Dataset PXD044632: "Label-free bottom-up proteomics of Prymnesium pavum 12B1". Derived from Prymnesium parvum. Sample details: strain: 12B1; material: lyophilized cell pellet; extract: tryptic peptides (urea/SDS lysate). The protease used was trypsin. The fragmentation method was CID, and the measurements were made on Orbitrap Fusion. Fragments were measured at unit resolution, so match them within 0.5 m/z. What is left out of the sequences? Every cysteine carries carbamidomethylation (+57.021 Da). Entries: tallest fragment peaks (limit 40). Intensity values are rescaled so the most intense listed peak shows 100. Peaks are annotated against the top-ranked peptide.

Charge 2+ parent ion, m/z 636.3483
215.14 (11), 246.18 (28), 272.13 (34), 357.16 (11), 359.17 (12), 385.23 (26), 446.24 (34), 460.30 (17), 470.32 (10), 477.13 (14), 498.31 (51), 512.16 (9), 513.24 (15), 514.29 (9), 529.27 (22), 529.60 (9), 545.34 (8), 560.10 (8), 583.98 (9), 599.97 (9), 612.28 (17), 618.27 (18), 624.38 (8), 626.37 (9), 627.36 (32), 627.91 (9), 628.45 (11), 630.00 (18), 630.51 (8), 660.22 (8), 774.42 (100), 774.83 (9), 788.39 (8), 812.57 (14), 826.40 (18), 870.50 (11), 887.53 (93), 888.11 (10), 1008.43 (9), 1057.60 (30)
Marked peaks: 246.18 (y(2) +AR), 359.17 (y(3) +I), 446.24 (y(4) +S), 545.34 (y(5) +V), 774.42 (y(7) +ND), 887.53 (y(8) +L), 1057.60 (y(10) +GL), 529.27 (y(10)(2+)), 215.14 (b(2) +DV), 272.13 (b(3) +G), 385.23 (b(4) +L), 498.31 (b(5) +L), 612.28 (b(6) +N), 826.40 (b(8) +DV), 870.50 (y(8)-NH3), 357.16 (a(4)), 470.32 (a(5)), 627.36 (prec-H2O(2+))
Candidate peptides:
  DVGLLNDVSIAR [99%]
Modifications: none
Monoisotopic mass: 1270.6881 Da
Mass error: -4.8 ppm
Intensity explained: 70%
Bond coverage: 9 of 11
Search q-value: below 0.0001
Stretches of unproven order: D1-V2, A11-R12